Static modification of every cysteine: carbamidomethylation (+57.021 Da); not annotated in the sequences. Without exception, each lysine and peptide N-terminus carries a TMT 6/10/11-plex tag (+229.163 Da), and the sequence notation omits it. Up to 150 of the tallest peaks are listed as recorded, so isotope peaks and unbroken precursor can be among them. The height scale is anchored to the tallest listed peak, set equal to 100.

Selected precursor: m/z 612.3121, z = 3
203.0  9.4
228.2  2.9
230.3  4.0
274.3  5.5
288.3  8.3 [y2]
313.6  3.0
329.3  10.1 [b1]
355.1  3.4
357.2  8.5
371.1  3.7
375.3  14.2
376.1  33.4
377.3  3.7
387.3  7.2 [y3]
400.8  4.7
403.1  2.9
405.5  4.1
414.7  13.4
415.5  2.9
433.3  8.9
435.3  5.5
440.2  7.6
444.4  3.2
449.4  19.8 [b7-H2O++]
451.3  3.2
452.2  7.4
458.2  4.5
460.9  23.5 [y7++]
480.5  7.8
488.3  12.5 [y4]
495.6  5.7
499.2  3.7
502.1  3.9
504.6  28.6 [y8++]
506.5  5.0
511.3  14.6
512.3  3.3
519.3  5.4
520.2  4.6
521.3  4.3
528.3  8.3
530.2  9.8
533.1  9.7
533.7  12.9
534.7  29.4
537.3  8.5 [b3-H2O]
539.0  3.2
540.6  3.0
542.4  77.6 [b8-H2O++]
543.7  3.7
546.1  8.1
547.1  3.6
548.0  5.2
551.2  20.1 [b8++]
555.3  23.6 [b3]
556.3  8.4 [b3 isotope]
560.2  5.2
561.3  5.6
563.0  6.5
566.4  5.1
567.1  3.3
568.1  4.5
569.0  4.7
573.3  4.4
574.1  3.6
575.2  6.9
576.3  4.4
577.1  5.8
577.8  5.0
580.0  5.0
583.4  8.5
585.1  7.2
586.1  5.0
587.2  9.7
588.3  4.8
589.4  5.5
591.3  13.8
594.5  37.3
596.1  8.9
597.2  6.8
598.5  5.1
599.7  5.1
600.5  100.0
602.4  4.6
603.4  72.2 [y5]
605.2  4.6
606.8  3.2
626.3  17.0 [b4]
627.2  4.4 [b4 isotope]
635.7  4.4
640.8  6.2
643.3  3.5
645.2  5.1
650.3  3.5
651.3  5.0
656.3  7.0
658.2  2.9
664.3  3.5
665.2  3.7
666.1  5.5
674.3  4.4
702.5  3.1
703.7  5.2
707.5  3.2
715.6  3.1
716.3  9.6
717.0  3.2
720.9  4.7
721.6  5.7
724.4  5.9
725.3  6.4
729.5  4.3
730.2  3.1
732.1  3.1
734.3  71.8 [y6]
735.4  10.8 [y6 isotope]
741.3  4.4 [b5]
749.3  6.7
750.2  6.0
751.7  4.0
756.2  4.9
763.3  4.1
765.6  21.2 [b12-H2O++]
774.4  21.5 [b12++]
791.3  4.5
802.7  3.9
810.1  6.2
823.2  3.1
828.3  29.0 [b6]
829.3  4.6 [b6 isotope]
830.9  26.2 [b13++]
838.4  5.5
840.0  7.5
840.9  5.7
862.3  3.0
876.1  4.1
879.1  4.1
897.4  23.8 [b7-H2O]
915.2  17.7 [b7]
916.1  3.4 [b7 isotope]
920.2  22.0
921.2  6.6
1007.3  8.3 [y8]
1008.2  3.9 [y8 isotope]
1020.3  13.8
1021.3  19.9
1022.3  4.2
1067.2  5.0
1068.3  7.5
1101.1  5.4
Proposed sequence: VPEAN[Deamidated]SSWMDTVIR (95%)
Calculated monoisotopic mass: 1833.9134 Da; Precursor error: +0.6 ppm; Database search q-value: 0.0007; From protein: Dihydrolipoyllysine-residue acetyltransferase component of pyruvate dehydrogenase complex, mitochondrial (DLAT, P10515); Location: 491-504; Observed mass: 1833.914 Da; Stretches of unproven order: P2-E3

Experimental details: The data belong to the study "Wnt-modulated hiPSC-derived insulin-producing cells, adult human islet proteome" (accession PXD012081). The specimen is from Homo sapiens. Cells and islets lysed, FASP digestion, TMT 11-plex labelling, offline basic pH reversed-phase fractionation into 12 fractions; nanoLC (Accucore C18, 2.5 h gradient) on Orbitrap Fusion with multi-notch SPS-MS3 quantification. The digestion used trypsin. Instrument: Orbitrap Fusion, CID. Fragments were measured at unit resolution, so match them within 0.5 m/z.